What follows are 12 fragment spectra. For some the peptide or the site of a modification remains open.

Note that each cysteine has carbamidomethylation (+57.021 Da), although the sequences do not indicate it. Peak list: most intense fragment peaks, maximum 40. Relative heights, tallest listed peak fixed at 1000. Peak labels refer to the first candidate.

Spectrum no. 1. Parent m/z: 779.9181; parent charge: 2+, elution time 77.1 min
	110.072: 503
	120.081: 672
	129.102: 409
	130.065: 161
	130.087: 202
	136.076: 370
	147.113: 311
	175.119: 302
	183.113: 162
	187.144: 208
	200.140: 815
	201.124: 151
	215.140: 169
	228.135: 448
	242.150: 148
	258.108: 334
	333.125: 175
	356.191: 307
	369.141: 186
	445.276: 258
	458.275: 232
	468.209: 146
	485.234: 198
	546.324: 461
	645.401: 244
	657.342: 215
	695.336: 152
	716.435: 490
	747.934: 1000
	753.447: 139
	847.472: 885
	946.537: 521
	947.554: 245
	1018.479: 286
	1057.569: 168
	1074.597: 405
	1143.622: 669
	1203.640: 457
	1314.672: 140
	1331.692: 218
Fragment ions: 147.11 y1 | 445.28 y4 | 546.32 y5 | 716.44 y7 | 847.47 y8 | 946.54 y9 | 1074.60 y10 | 1203.64 y11 | 1331.69 y12 | 228.14 b2 | 356.19 b3 | 485.23 b4 | 129.10 y1-H2O | 130.09 y1-NH3 | 1057.57 y10-NH3 | 1314.67 y12-NH3 | 657.34 y12-H2O^2 | 468.21 b4-NH3 | 695.34 b6-NH3 | 200.14 a2 | 183.11 internal VT-H2O | 201.12 internal VT | 242.15 internal LQ | 258.11 internal QE
Leading candidate: NLQEQVMAVTAQVK, 0.99

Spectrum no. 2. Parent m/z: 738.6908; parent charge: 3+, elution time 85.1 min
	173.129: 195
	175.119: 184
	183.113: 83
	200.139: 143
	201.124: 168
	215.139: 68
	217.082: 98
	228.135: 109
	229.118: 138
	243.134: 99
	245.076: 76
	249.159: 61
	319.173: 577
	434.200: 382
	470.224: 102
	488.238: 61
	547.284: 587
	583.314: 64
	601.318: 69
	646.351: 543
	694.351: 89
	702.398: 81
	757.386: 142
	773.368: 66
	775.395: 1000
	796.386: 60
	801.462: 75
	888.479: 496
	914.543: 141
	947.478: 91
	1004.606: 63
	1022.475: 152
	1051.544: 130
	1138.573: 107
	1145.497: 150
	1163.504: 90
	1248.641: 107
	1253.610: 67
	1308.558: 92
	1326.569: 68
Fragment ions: 175.12 y1 | 319.17 y3 | 434.20 y4 | 547.28 y5 | 646.35 y6 | 775.40 y7 | 888.48 y8 | 1051.54 y9 | 1138.57 y10 | 1253.61 y11 | 229.12 b2 | 488.24 b5 | 601.32 b6 | 773.37 b8 | 1163.50 b12 | 1326.57 b13 | 757.39 y7-H2O | 470.22 b5-H2O | 583.31 b6-H2O | 1145.50 b12-H2O | 1308.56 b13-H2O | 201.12 a2 | 215.14 internal IE-CO | 217.08 internal DT | 243.13 internal IE
Leading candidate: IDTASLGDSTDSYIEVLDGSR, 0.99

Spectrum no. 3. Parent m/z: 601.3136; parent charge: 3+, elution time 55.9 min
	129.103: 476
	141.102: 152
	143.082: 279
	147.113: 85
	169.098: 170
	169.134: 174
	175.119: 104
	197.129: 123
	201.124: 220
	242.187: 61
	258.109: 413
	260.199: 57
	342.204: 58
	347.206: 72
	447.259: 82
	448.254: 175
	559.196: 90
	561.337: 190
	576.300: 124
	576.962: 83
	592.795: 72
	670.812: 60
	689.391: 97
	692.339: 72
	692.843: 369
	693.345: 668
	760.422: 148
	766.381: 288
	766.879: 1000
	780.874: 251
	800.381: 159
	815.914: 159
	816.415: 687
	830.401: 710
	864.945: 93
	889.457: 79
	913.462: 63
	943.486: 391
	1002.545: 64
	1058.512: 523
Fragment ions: 147.11 y1 | 447.26 y4 | 576.30 y5 | 689.39 y6 | 760.42 y7 | 889.46 y8 | 1002.55 y9 | 780.87 y15^2 | 242.19 b2 | 800.38 b8 | 913.46 b9 | 129.10 y1-H2O
Leading candidate: KLPSDSGDLEALEGKDK, 0.90

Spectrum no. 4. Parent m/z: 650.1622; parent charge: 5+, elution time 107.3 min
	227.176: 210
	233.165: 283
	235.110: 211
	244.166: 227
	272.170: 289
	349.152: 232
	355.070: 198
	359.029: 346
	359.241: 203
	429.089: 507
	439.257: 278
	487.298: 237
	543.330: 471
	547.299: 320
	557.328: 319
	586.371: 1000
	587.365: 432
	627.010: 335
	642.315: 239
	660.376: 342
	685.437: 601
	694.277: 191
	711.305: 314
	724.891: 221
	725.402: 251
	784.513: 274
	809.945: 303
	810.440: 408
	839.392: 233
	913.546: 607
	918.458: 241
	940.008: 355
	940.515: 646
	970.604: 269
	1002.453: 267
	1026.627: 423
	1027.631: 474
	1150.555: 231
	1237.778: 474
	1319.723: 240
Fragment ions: 543.33 y4 | 272.17 y4^2 | 784.51 y6 | 970.60 y8 | 1319.72 y11 | 660.38 y11^2 | 724.89 y12^2 | 809.95 y14^2 | 940.01 y16^2 | 627.01 y16^3 | 557.33 b6 | 810.44 y14^2 iso1 | 940.52 y16^2 iso1
Leading candidate: TISALAIAALAEAATPYGIESFDSVLKPLWK, 0.90

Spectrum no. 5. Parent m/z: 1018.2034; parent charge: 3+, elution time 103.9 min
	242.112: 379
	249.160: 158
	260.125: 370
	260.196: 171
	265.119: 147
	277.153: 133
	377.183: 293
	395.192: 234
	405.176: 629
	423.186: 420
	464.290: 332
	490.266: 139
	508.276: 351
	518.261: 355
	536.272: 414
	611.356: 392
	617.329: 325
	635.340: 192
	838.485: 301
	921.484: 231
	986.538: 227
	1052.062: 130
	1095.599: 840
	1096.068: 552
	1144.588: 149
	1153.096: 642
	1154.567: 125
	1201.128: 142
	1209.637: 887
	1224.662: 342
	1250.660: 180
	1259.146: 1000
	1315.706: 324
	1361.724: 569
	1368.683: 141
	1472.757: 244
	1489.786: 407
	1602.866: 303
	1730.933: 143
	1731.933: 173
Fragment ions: 260.20 y2 | 464.29 y4 | 611.36 y5 | 838.49 y7 | 1224.66 y11 | 1361.72 y12 | 1489.79 y13 | 1602.87 y14 | 1730.93 y15 | 986.54 y17^2 | 1052.06 y18^2 | 1153.10 y20^2 | 1209.64 y21^2 | 1315.71 y23^2 | 260.13 b3 | 423.19 b4 | 536.27 b5 | 635.34 b6 | 1472.76 y13-NH3 | 921.48 y16-NH3^2 | 1144.59 y20-NH3^2 | 1201.13 y21-NH3^2 | 1250.66 y22-NH3^2 | 242.11 b3-H2O | 405.18 b4-H2O | 518.26 b5-H2O | 617.33 b6-H2O | 395.19 a4 | 508.28 a5 | 249.16 internal YI-CO | 265.12 internal TY | 277.15 internal YI | 1731.93 y15 iso1
Leading candidate: TGTYIVLDSMLQQIQHEGTVNIFGFLK, 0.99

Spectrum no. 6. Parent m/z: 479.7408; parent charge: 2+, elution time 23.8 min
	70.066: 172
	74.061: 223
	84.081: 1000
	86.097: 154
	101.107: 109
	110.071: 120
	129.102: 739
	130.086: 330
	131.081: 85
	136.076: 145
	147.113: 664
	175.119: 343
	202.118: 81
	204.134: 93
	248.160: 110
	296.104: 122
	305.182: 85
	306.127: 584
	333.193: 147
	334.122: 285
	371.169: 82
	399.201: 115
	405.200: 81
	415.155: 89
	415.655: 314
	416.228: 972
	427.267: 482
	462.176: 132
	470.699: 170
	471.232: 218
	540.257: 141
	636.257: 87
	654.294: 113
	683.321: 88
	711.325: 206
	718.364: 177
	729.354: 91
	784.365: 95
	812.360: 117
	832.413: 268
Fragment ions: 147.11 y1 | 248.16 y2 | 305.18 y3 | 540.26 b4 | 654.29 b5 | 711.33 b6 | 129.10 y1-H2O | 130.09 y1-NH3 | 784.37 y7-H2O | 683.32 a6 | 471.23 precursor-NH3^2 | 74.06 immonium T | 84.08 immonium K-NH3 | 101.11 immonium K | 136.08 immonium Y
Leading candidate: RGYYNGTK, 0.99

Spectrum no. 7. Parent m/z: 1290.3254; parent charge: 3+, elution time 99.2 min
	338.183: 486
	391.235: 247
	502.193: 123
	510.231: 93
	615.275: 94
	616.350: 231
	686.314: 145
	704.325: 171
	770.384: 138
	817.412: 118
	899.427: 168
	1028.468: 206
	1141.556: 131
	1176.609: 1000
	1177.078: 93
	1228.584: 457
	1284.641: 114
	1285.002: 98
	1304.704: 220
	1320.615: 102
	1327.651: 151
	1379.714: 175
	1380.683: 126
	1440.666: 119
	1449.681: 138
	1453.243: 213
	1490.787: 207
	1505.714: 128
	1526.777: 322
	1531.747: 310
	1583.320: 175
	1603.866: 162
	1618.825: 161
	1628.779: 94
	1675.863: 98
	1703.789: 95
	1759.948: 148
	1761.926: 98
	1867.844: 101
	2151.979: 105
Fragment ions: 391.24 y3 | 616.35 y5 | 1176.61 y10 | 1304.70 y11 | 1490.79 y12 | 1603.87 y13 | 1759.95 y15 | 1379.71 y24^2 | 1453.24 y25^2 | 1526.78 y26^2 | 1583.32 y27^2 | 1618.83 y28^2 | 704.33 b7 | 817.41 b8 | 502.19 b5-H2O | 615.28 b6-H2O | 686.31 b7-H2O | 1284.64 precursor-NH3^3
Leading candidate: EAFGDLALFFYDQHGGEVIGVLWKPTSFQPQPFK, 0.90

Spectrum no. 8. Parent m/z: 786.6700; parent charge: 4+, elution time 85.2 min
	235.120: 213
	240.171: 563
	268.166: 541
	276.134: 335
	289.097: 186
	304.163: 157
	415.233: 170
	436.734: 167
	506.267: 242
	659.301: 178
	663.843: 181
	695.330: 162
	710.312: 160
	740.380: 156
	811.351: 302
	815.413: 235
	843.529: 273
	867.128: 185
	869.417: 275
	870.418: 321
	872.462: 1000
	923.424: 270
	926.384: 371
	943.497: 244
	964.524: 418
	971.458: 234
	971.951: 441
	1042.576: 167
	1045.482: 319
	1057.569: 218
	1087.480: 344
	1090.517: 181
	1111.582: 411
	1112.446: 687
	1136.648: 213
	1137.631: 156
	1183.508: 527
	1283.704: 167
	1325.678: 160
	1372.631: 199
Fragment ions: 843.53 y7 | 964.52 y16^2 | 1057.57 y17^2 | 943.50 y23^3
Leading candidate: TTITEPHHIWPTLTDEEWIKVEVQLK, 0.60

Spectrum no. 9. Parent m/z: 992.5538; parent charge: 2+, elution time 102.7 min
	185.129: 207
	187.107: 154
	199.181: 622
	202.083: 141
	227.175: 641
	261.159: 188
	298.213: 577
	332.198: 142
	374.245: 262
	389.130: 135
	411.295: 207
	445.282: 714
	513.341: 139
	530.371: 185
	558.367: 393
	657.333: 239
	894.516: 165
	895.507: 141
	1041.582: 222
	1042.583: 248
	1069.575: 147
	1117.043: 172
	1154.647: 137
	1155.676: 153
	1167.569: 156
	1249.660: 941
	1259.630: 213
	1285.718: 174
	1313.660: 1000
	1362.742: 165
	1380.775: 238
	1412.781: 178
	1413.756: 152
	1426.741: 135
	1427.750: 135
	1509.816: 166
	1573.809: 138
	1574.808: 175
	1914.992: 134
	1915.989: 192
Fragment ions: 445.28 y4 | 1069.58 y10 | 1313.66 y12 | 657.33 y12^2 | 1426.74 y13 | 1573.81 y14 | 185.13 b2 | 298.21 b3 | 411.30 b4 | 558.37 b5 | 1249.66 y12-CH4SO | 1362.74 y13-CH4SO | 1509.82 y14-CH4SO | 530.37 a5 | 374.25 internal IIF | 1427.75 y13 iso1 | 1574.81 y14 iso1
Leading candidate: LAIIFLPM(+15.99)FTFTAGNALK, 0.90

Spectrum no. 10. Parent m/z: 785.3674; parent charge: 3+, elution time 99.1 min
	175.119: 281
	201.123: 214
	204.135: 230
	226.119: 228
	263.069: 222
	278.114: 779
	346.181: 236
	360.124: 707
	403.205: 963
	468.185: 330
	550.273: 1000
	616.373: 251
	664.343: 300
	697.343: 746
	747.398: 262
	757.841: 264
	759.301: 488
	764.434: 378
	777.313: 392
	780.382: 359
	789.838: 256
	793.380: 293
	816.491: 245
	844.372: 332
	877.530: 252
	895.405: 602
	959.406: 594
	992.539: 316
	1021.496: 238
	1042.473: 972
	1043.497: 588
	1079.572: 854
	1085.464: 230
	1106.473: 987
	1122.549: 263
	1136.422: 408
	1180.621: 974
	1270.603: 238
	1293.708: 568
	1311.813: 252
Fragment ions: 204.14 y2 | 664.34 y6 | 793.38 y7 | 1021.50 y9 | 1122.55 y10 | 1085.46 b11
Leading candidate: SAESPQDAADLFTDLENAFQGK, 0.90

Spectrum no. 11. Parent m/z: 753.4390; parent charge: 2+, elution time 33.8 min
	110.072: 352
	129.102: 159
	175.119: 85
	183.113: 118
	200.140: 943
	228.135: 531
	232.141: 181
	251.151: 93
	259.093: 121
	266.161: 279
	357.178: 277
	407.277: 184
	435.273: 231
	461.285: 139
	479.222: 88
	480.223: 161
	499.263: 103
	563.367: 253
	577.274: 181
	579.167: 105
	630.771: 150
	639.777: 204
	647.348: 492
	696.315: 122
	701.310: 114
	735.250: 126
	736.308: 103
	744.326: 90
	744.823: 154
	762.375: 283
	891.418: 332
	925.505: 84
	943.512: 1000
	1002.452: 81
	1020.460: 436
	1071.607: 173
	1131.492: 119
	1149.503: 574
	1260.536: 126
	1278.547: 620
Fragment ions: 499.26 y4 | 943.51 y8 | 1071.61 y9 | 435.27 b4 | 563.37 b5 | 129.10 y1-H2O | 925.51 y8-H2O | 407.28 a4 | 110.07 immonium H
Leading candidate: LALHKPPLHHQSK, 0.90

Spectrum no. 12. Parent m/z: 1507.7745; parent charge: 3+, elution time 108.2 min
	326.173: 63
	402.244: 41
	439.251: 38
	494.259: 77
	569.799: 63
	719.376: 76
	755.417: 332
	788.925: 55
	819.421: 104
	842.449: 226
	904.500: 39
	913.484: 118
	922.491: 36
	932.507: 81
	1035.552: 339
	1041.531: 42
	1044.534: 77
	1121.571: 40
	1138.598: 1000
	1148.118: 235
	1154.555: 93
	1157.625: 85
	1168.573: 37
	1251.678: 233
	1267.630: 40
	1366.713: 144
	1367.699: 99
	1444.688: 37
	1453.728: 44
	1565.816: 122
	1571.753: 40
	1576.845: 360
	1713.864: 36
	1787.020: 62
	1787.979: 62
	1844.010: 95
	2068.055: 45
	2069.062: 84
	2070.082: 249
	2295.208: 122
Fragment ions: 402.24 y3 | 755.42 y6 | 842.45 y7 | 913.48 y8 | 1041.53 y9 | 1138.60 y10 | 569.80 y10^2 | 1251.68 y11 | 1366.71 y12 | 1576.85 y14 | 788.93 y14^2 | 1844.01 y17 | 922.49 y17^2 | 2070.08 y19 | 1035.55 y19^2 | 2295.21 y21 | 1148.12 y21^2 | 1154.56 b9 | 1267.63 b10 | 1565.82 b13 | 1121.57 y10-NH3 | 326.17 internal PLD | 494.26 internal PEGPL
Leading candidate: VVSWYLENYLANLFAGAWEPQPEGPLPLDIPQASPQQVQR, 0.90

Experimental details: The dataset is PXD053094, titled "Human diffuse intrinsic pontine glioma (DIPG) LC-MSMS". Organism of origin: Homo sapiens. Conditions of this sample: material: anti-Flag immunoprecipitate from whole-cell lysate; extract: Flag affinity pull-down, SDS-PAGE gel bands. The peptides come from proteins digested with trypsin. Run on Q Exactive HF, fragmented with HCD.